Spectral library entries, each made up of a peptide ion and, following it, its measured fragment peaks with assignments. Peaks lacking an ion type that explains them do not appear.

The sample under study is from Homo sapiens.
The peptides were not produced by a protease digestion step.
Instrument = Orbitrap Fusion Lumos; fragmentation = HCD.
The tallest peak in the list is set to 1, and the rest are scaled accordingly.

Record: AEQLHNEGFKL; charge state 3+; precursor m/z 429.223
  m/z: 173.092 Int.: 1.00 = a2+
  m/z: 260.197 Int.: 0.38 = y2+
  m/z: 201.087 Int.: 0.37 = b2+
  m/z: 844.432 Int.: 0.34 = y7+
  m/z: 707.373 Int.: 0.27 = y6+
  m/z: 120.081 Int.: 0.26 = immonium F
  m/z: 110.071 Int.: 0.26 = immonium H
  m/z: 422.719 Int.: 0.23 = y7++
  m/z: 534.780 Int.: 0.23 = y9-NH3++
  m/z: 534.287 Int.: 0.19 = y9-H2O++
  m/z: 464.287 Int.: 0.14 = y4+
  m/z: 479.261 Int.: 0.12 = y8++
  m/z: 132.102 Int.: 0.11 = y1+
  m/z: 598.807 Int.: 0.10 = y10-H2O++
  m/z: 957.519 Int.: 0.08 = y8+
  m/z: 379.208 Int.: 0.08 = QLH internal
  m/z: 301.115 Int.: 0.08 = NEG internal
Estimated confidence: secure

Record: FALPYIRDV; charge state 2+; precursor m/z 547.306
  m/z: 762.415 Int.: 1.00 = y6+
  m/z: 120.081 Int.: 0.58 = immonium F
  m/z: 219.113 Int.: 0.38 = b2+
  m/z: 381.710 Int.: 0.25 = y6++
  m/z: 136.076 Int.: 0.19 = immonium Y
  m/z: 665.361 Int.: 0.14 = y5+
  m/z: 946.534 Int.: 0.14 = y8+
  m/z: 191.118 Int.: 0.13 = a2+
  m/z: 875.500 Int.: 0.13 = y7+
  m/z: 976.523 Int.: 0.07 = b8+
  m/z: 118.086 Int.: 0.06 = y1+
  m/z: 233.113 Int.: 0.06 = y2+
  m/z: 502.300 Int.: 0.05 = y4+
  m/z: 157.133 Int.: 0.04 = AL-CO internal
  m/z: 861.497 Int.: 0.03 = b7+
  m/z: 233.129 Int.: 0.03 = PY-CO internal
  m/z: 261.124 Int.: 0.03 = PY internal
  m/z: 185.128 Int.: 0.03 = AL internal
Estimated confidence: secure